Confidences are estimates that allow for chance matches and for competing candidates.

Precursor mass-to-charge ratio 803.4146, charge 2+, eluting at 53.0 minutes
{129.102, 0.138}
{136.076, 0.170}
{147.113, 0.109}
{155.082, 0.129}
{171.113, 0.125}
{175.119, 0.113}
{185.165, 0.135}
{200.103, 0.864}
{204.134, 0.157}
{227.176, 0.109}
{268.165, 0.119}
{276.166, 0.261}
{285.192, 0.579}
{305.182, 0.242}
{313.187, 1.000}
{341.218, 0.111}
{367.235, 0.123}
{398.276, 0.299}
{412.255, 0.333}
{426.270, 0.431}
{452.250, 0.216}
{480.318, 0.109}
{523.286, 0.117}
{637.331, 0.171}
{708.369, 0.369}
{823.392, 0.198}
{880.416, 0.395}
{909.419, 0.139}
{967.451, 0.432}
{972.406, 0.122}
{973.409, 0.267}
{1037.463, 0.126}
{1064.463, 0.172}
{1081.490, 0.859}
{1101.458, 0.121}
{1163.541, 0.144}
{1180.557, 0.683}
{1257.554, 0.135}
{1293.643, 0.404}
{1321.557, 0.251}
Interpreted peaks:
- 147.11: y1 +K
- 204.13: y2 +G
- 305.18: y3 +T
- 452.25: y4 +F
- 523.29: y5 +A
- 637.33: y6 +N
- 708.37: y7 +A
- 823.39: y8 +N[+0.9840]
- 880.42: y9 +G
- 967.45: y10 +S
- 1081.49: y11 +N
- 1180.56: y12 +V
- 1293.64: y13 +L
- 200.10: b3 +GAA
- 313.19: b4 +I
- 426.27: b5 +L
- 129.10: y1-H2O
- 1064.46: y11-NH3
- 1163.54: y12-NH3
- 285.19: a4
- 398.28: a5
- 227.18: internal-IL
Match: GAAILVNSGN[+0.9840]ANAFTGK [confident]
PTMs: deamidation on N10 | Monoisotopic mass: 1604.8158 Da | Taxon: Paracoccus denitrificans | Order taken from the database: G1-A3

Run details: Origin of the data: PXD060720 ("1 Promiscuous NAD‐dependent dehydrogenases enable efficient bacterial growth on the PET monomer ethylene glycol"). The origin of the sample is Paracoccus denitrificans SD1. Experimental condition: material: cells. The protease here was trypsin. How were the spectra acquired? On Orbitrap Exploris 480, using HCD.